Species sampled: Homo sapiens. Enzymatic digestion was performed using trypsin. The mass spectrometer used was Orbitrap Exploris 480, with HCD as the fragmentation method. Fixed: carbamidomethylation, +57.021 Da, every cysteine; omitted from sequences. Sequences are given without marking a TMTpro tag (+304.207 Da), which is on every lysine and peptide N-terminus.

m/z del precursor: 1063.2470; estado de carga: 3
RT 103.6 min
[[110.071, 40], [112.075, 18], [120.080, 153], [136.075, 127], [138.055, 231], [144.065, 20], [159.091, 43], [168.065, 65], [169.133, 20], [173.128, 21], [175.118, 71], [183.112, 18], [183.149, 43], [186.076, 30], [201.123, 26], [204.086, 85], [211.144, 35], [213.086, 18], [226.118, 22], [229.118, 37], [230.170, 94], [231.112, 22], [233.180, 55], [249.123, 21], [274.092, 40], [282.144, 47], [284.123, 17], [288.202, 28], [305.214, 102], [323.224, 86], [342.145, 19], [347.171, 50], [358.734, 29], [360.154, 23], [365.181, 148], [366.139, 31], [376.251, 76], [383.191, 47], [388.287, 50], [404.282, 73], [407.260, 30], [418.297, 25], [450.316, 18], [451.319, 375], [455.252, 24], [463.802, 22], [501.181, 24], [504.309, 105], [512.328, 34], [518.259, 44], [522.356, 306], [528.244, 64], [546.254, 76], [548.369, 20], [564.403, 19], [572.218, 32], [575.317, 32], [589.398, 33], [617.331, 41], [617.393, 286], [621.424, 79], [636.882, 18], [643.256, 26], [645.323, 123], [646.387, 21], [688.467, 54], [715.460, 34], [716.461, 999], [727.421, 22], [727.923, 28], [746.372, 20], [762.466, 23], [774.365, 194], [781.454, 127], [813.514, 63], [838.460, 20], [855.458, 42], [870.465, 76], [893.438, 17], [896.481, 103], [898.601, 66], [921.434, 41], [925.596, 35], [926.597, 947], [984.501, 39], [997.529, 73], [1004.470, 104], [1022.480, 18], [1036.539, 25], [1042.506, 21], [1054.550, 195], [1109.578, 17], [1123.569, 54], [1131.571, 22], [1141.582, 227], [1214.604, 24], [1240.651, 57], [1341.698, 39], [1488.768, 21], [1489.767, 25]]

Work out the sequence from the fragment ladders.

A neutral mass of 3186.719 Da follows from the precursor at m/z 1063.2470 with charge 3+.

y ions in order from the C-terminus, measured from water plus a proton (19.018):
y1 451.319: +432.301 = K(+304.21)
y2 522.356: +71.037 = A
y3 621.424: +99.068 = V
y4 781.454: +160.030 = C(+57.02)
y5 896.481: +115.027 = D
y6 997.529: +101.048 = T
y7 1054.550: +57.021 = G
y8 1141.582: +87.032 = S
y9 1240.651: +99.069 = V
y10 1341.698: +101.047 = T
y11 1488.768: +147.070 = F
From the final y ion to the whole peptide (MH+): 1698.96 = an unresolved gap

b ladder as read from the N-terminus, with a proton (1.007) as the base:
b1 376.251: +375.244 = A with the terminal +304.21
b2 504.309: +128.058 = Q
b3 617.393: +113.084 = L/I
b4 716.461: +99.068 = V
b5 813.514: +97.053 = P
b6 926.597: +113.083 = L/I

Across the two ladders, b 926.597 to the complement of y 1488.768: 773.37 = an unresolved gap

The steps fix AQLVPL<gap 773.37>FTVSGTDCVAK, where a mass stands for residues that they leave open. L is written for L/I.

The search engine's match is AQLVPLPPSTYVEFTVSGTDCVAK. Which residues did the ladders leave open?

Gap 773.37 -> PPSTYVE (773.360)
Whole peptide: calculated 3186.713 Da, measured 3186.719.

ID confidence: almost certain
Annotation: 451.319: y1, 522.356: y2, 621.424: y3, 781.454: y4, 896.481: y5, 997.529: y6, 1054.550: y7, 1141.582: y8, 1240.651: y9, 1341.698: y10, 1488.768: y11, 1131.571: y18²⁺, 376.251: b1, 504.309: b2, 617.393: b3, 716.461: b4, 813.514: b5, 926.597: b6, 1036.539: y7-H2O, 1123.569: y8-H2O, 589.398: a3, 688.467: a4, 898.601: a6, 173.128: internal-TV-CO, 183.112: internal-TV-H2O, 183.149: internal-PL-CO, 201.123: internal-TV, 211.144: internal-PL, 229.118: internal-VE, 231.112: internal-FT-H2O, 249.123: internal-FT, 282.144: internal-PPS, 383.191: internal-PPST, 546.254: internal-PPSTY, 645.323: internal-PPSTYV, 120.080: imm(F), 136.075: imm(Y), 305.214: intact tag, 1489.767: y11 13C